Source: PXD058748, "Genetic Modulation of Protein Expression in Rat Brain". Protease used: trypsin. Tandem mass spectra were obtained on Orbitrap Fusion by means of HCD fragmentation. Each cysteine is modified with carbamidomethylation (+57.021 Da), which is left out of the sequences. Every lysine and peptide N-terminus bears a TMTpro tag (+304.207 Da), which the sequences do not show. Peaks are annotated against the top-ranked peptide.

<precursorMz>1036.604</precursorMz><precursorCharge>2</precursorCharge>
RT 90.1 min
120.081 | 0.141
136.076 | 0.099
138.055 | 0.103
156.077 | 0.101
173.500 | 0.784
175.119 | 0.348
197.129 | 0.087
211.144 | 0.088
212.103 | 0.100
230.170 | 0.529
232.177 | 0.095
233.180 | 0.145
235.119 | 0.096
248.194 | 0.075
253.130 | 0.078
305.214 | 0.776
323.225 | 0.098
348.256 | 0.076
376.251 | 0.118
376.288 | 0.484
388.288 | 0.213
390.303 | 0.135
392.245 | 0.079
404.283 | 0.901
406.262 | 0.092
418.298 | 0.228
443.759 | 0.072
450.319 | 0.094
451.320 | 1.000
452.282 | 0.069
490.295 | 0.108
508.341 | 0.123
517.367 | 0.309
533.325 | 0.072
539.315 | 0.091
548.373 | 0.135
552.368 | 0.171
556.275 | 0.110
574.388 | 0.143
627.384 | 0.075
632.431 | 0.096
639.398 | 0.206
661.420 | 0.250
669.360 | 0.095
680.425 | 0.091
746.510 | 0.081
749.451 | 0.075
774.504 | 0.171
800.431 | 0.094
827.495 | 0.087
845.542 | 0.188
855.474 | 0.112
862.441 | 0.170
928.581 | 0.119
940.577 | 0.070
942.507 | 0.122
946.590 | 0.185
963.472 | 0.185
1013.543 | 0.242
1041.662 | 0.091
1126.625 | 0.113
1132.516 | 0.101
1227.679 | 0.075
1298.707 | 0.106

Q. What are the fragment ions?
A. 451.320 is y1; 552.368 is y2; 639.398 is y3; 855.474 is y5; 942.507 is y6; 1013.543 is y7; 1126.625 is y8; 1227.679 is y9; 1298.707 is y10; 404.283 is b1; 517.367 is b2; 574.388 is b3; 661.420 is b4; 774.504 is b5; 845.542 is b6; 946.590 is b7; 928.581 is b7-18; 1041.662 is b8-18; 376.288 is a1; 746.510 is a5; 305.214 is intact tag

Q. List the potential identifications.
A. VIGSIATIASSESTK (99%)

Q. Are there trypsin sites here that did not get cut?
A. Zero missed sites.

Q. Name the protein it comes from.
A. VPS10 domain-containing receptor SorCS3 (Sorcs3, D4A2I9), residues 1197 to 1211 (shared; other genes: 1).

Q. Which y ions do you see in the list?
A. y1, y2, y3, y5, y6, y7, y8, y9 and y10.